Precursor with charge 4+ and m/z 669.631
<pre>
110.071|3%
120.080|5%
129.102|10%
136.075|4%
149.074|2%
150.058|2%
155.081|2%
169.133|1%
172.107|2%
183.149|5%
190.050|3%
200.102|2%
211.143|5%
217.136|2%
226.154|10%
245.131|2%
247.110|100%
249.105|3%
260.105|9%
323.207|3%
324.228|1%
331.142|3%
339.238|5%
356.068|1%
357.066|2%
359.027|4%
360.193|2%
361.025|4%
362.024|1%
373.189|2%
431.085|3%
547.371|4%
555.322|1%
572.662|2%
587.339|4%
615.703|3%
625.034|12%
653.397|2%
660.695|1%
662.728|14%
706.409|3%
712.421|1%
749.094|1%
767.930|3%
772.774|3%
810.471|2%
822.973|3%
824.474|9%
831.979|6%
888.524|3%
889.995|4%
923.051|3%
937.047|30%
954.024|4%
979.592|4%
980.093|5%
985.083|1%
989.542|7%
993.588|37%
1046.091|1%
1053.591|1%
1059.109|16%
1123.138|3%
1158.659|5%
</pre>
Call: LPKPPKPVSKMRMATPLLMQALPM (high, 90%)
Mods: none; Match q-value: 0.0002; Source protein: HLA class II histocompatibility antigen gamma chain (CD74, P04233); Position in protein: 97-120; Observed mass: 2674.495 Da; Order not fixed by the main ion series: L1-P2, P4-T15
Fragment assignments: 150.058 = y1, 172.107 = internal QA-CO, 183.149 = a2, 200.102 = internal QA, 211.143 = b2, 217.136 = internal LM-CO, 226.154 = internal PK, 245.131 = internal LM, 247.110 = y2, 260.105 = internal MQ, 323.207 = internal PKP, 324.228 = internal PLL, 331.142 = internal MQA, 339.238 = b3, 360.193 = y3, 373.189 = internal LMQ, 587.339 = b16+++, 625.034 = b17+++, 662.728 = b18+++, 706.409 = b19+++, 749.094 = b20+++, 772.774 = b21+++, 810.471 = b22+++, 822.973 = b15-H2O++, 831.979 = b15++, 937.047 = b17++, 985.083 = b18-NH3++, 993.588 = b18++, 1059.109 = b19++, 1123.138 = b20++, 1158.659 = b21++

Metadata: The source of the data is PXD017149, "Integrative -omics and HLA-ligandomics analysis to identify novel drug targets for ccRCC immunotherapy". The sample was prepared from Homo sapiens. The sample: material: tumor tissue; clinical group: clear cell renal cell carcinoma; extract: HLA class II peptides (Tü39 and L243 immunoprecipitation). The peptides were not produced by a protease digestion step. Instrument: LTQ Orbitrap, HCD.